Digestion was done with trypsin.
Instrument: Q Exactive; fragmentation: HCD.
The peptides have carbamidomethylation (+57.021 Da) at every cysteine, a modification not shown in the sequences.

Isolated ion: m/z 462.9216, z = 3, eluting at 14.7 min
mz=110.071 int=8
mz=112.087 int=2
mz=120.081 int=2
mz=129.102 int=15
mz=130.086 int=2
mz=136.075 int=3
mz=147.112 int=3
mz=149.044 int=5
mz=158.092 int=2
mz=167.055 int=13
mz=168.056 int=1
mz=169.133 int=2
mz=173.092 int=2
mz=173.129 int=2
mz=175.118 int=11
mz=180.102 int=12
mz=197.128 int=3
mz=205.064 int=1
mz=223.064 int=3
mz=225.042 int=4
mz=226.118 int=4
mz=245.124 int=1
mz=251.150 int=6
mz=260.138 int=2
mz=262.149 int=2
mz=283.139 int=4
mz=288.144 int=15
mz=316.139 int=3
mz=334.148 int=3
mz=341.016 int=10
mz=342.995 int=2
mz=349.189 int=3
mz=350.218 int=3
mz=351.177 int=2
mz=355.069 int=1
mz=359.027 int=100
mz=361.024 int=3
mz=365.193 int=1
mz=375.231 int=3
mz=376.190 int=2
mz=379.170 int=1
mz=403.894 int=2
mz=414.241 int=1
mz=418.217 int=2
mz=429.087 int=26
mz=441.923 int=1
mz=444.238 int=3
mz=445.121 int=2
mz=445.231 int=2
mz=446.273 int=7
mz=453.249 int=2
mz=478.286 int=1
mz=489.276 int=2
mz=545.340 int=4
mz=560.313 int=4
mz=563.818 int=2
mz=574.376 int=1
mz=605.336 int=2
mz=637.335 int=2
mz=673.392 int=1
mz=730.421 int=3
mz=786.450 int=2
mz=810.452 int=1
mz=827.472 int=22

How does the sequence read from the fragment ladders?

Precursor m/z = 462.9216, charge = 3+, neutral mass = 1385.743 Da.

We read the y series from the C-terminus, starting from water plus a proton (19.018):
y1 175.118: +156.100 = R
y2 262.149: +87.031 = S
y3 375.231: +113.082 = L/I
y4 446.273: +71.042 = A
y5 545.340: +99.067 = V
y6 673.392: +128.052 = Q
y7 730.421: +57.029 = G
y8 827.472: +97.051 = P
How far from the last y ion to MH+? 559.28 = a gap of unknown composition

Reading, N- to C-terminus: [559.28 Da]PGQVALSR (unresolved stretches are given as masses). L is written for L/I.

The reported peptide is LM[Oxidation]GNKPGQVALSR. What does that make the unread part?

LM[Oxidation]GNK accounts for the 559.28 gap (calc. 559.279).
Peptide mass: 1385.745 Da (calculated).

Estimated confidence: very high
Matched peaks: y1 +R 175.118; y2 +S 262.149; y3 +L 375.231; y4 +A 446.273; y5 +V 545.340; y6 +Q 673.392; y7 +G 730.421; y8 +P 827.472; y8++ 414.241; y9++ +K 478.286; y11++ +GN 563.818; y12++ +M[Oxidation] 637.335; y1-NH3 158.092; y2-NH3 245.124; y8-NH3 810.452; y12-CH4SO++ 605.336; b2-CH4SO 197.128; R-NH3 immonium 112.087